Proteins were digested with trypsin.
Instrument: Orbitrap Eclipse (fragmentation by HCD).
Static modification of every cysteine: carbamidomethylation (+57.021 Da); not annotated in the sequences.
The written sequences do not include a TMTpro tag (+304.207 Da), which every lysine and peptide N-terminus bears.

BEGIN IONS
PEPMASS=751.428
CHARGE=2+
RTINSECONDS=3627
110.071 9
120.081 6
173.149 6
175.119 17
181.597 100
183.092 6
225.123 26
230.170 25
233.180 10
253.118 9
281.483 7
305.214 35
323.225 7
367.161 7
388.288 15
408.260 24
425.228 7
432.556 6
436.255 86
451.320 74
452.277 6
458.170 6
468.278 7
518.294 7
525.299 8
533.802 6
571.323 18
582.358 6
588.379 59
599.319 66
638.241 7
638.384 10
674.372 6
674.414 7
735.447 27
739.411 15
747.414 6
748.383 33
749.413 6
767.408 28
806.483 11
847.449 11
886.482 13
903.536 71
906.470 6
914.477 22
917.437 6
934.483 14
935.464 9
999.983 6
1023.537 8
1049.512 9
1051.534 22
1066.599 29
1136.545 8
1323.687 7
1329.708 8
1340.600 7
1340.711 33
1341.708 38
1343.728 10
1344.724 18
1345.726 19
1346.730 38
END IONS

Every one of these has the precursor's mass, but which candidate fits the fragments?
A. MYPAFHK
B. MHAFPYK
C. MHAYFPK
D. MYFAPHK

A
Matched fragment ions of the b and y series: 13 for A, 5 for B, 5 for C and 10 for D.

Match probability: 99%
Fragment matches: 451.320: y1, 588.379: y2, 735.447: y3, 806.483: y4, 903.536: y5, 452.277: y5^2+, 1066.599: y6, 533.802: y6^2+, 436.255: b1, 599.319: b2, 767.408: b4, 914.477: b5, 1051.534: b6, 408.260: a1, 571.323: a2, 739.411: a4, 886.482: a5, 1023.537: a6, 110.071: Imm-H, 120.081: Imm-F, 305.214: tag ion